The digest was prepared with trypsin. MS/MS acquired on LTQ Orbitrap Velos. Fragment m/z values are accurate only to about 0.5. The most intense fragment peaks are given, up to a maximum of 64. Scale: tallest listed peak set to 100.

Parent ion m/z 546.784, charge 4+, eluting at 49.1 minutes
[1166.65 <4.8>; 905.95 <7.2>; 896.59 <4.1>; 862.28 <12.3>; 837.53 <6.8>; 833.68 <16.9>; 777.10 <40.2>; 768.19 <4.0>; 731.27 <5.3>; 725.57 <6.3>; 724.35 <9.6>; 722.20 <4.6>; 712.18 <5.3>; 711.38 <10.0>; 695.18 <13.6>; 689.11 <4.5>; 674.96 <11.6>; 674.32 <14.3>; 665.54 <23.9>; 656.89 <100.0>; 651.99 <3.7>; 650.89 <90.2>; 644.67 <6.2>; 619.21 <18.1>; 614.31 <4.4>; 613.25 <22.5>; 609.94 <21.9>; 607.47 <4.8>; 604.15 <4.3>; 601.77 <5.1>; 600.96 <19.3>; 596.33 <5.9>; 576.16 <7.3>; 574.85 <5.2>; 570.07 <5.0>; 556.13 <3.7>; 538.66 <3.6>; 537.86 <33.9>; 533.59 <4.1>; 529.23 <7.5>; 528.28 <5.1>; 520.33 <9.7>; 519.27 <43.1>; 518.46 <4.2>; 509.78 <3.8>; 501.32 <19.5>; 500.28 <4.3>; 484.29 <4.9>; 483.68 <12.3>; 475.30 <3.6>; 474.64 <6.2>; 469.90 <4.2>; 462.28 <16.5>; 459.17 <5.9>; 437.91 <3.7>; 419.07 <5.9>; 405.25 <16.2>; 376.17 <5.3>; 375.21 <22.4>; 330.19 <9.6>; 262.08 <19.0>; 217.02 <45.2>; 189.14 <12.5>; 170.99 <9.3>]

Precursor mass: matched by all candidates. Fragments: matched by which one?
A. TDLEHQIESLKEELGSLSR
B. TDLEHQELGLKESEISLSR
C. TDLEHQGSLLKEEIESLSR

The answer is A, TDLEHQIESLKEELGSLSR.

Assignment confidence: 0.99
Ion assignments: [(189.14, "a2"), (217.02, "b2"), (262.08, "y2"), (330.19, "b3"), (375.21, "y3"), (376.17, "y3 isotope"), (459.17, "b4"), (462.28, "y4"), (483.68, "b8²⁺"), (509.78, "y9²⁺"), (519.27, "y5"), (520.33, "y5 isotope"), (596.33, "b5"), (600.96, "y11-H2O²⁺"), (609.94, "y11²⁺"), (619.21, "y16³⁺"), (656.89, "y17³⁺"), (665.54, "y12-H2O²⁺"), (674.32, "y12²⁺"), (695.18, "y18³⁺"), (724.35, "b6"), (777.10, "b13²⁺"), (833.68, "b14²⁺"), (837.53, "b7"), (862.28, "b15²⁺"), (1166.65, "b10")]